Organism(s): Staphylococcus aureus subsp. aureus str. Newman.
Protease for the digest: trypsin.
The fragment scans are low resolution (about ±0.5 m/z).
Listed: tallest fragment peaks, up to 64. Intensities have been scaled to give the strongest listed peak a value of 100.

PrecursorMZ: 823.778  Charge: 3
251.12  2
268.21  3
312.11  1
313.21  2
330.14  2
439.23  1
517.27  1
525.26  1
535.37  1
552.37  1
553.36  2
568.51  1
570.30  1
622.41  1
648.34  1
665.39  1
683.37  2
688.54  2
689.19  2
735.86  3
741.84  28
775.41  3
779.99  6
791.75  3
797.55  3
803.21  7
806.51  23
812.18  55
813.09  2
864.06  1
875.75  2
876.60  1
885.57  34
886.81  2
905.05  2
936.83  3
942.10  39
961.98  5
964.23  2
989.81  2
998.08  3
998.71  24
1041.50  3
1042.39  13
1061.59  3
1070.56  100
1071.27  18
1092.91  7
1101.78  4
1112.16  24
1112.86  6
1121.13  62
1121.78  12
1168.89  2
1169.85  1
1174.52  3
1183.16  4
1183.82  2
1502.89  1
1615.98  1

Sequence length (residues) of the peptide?
The peptide has 21 residues.

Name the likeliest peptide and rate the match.
1. NNTGSLIETYQIFLNK[+8.0142]LEDLK[+8.0142]: 99%

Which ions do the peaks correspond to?
y2: 268.21
b7-NH3: 683.37
b13++ or y19-H2O+++: 741.84
y13-H2O++ or b8-NH3: 812.18
y14++: 885.57
y15++: 942.10
y16-H2O++: 989.81
y16++: 998.71
y17++: 1042.39
y18-H2O++: 1061.59
y18++: 1070.56
b19++: 1101.78
y19-H2O++: 1112.16
y19++: 1121.13

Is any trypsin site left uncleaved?
None were missed.

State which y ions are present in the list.
y2, y14, y15, y16, y17, y18 and y19.

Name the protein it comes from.
Phosphoribosylaminoimidazole-succinocarboxamide synthase (purC, A6QFS5), residues 214 to 234.

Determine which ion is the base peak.
The ion y18++ accounts for m/z 1070.56: the last 18 residues (GSLIETYQIFLNKLEDLK), charge 2+.